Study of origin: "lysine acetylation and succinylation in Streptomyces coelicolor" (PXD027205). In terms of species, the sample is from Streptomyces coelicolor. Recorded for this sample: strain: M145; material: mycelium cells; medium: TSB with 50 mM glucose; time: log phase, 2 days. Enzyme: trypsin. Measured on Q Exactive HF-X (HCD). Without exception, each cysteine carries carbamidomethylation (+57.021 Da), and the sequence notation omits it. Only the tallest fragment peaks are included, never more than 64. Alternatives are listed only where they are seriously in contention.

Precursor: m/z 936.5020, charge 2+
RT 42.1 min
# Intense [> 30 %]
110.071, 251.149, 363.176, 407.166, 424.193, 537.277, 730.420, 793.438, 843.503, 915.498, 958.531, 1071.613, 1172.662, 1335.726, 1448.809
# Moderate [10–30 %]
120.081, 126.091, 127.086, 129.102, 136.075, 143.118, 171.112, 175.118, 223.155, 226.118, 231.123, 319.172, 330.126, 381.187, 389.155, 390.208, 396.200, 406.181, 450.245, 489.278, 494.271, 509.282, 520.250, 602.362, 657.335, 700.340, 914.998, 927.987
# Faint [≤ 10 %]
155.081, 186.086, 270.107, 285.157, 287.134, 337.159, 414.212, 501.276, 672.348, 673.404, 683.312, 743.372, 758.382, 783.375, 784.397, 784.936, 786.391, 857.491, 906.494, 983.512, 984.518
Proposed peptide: DK[+43.0058]HLYTLDLGALVAGSR, probability 0.50; [+43.0058]-DKHLYTLDLGALVAGSR, probability 0.40
Protein match: Clp-family ATP-binding protease (SCO3373, Q9S6T8)
Species: Streptomyces coelicolor
Peak assignments (top candidate): 175.118 (y1), 319.172 (y3), 390.208 (y4), 489.278 (y5), 602.362 (y6), 673.404 (y7), 730.420 (y8), 843.503 (y9), 958.531 (y10), 1071.613 (y11), 1172.662 (y12), 1335.726 (y13), 1448.809 (y14), 793.438 (y15^2), 287.134 (b2), 424.193 (b3), 537.277 (b4), 700.340 (b5), 270.107 (b2-NH3), 406.181 (b3-H2O), 407.166 (b3-NH3), 520.250 (b4-NH3), 683.312 (b5-NH3), 783.375 (b6-H2O), 396.200 (a3), 509.282 (a4), 672.348 (a5), 927.987 (precursor-NH3^2), 143.118 (LG-CO internal), 171.112 (LG internal), 223.155 (HL-CO internal), 251.149 (HL internal), 414.212 (HLY internal), 110.071 (imm H), 136.075 (imm Y)